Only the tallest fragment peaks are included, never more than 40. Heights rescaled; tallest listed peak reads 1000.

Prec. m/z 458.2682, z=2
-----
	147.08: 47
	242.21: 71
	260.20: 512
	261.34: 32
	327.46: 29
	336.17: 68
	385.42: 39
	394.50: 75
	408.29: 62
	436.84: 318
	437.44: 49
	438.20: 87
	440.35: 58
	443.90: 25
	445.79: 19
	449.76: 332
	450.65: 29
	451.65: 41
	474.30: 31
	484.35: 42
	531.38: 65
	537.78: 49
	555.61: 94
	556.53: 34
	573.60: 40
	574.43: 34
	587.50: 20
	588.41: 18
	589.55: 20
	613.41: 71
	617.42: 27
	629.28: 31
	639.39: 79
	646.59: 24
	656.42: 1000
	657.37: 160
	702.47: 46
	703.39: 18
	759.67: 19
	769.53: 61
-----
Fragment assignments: 656.42 [b6] | 260.20 [y2] | 657.37 [b6 M+1] | 639.39 [b6-17] | 769.53 [b7] | 147.08 [y1] | 474.30 [y4] | 629.28 [y6-17]
Hits: {"RLGDDVLK": "very high"}
Modifications: none
Share of listed intensity explained: 50%
Bond coverage: 3 of 7
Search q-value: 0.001
From protein: Type I-E CRISPR-associated protein Cas7/Cse4/CasC (BAE27_08175, A0A1E7YMR8)
Taxon: Acidithiobacillus caldus

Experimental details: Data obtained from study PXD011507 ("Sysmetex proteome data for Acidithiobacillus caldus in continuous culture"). The sample was sourced from Acidithiobacillus caldus. Recorded for this sample: strain: DSM 8584; genome: GCF_000175575.2; setting: axenic continuous culture, 38 °C; medium: Mackintosh basal salt medium with 5 mM potassium tetrathionate, pH 2.0. enzyme=trypsin. The fragmentation method was CID, and the measurements were made on LTQ Orbitrap Elite. Fragment tolerance: 0.5 m/z.